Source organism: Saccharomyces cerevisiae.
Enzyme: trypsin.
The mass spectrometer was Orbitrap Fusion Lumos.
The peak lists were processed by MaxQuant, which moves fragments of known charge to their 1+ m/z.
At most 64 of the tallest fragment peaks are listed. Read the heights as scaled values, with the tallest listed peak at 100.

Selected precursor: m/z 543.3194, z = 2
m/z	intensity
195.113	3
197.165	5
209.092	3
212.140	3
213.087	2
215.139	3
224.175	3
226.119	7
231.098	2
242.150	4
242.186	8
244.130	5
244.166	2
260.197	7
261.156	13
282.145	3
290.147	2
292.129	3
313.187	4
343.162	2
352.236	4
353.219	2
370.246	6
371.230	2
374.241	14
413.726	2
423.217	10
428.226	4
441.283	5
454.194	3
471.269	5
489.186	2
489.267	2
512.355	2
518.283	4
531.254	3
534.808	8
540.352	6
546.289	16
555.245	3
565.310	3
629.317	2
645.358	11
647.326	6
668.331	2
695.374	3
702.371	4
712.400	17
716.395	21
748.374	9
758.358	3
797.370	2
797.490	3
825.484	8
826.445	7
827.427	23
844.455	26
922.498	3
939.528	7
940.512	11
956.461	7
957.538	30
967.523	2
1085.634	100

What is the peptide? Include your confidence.
KLQAVGDLNK
Conf.: high

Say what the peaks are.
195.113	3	n/a
197.165	5	n/a
209.092	3	n/a
212.140	3	n/a
213.087	2	n/a
215.139	3	n/a
224.175	3	b2-H2O
226.119	7	n/a
231.098	2	n/a
242.150	4	int. LQ
242.186	8	b2
244.130	5	y2-NH3
244.166	2	n/a
260.197	7	n/a
261.156	13	y2
282.145	3	n/a
290.147	2	n/a
292.129	3	n/a
313.187	4	int. LQA
343.162	2	int. DLN
352.236	4	b3-H2O
353.219	2	b3-NH3
370.246	6	b3
371.230	2	n/a
374.241	14	y3
413.726	2	y8-H2O 2+
423.217	10	n/a
428.226	4	n/a
441.283	5	b4
454.194	3	n/a
471.269	5	n/a
489.186	2	n/a
489.267	2	y4
512.355	2	a5
518.283	4	n/a
531.254	3	n/a
534.808	8	p-NH3 2+
540.352	6	b5
546.289	16	y5
555.245	3	n/a
565.310	3	n/a
629.317	2	n/a
645.358	11	y6
647.326	6	n/a
668.331	2	n/a
695.374	3	b7-NH3
702.371	4	n/a
712.400	17	b7
716.395	21	y7
748.374	9	n/a
758.358	3	n/a
797.370	2	n/a
797.490	3	a8
825.484	8	b8
826.445	7	y8-H2O
827.427	23	y8-NH3
844.455	26	y8
922.498	3	b9-NH3
939.528	7	b9
940.512	11	y9-NH3
956.461	7	n/a
957.538	30	y9
967.523	2	n/a
1085.634	100	p

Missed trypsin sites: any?
The count is 1, after K1.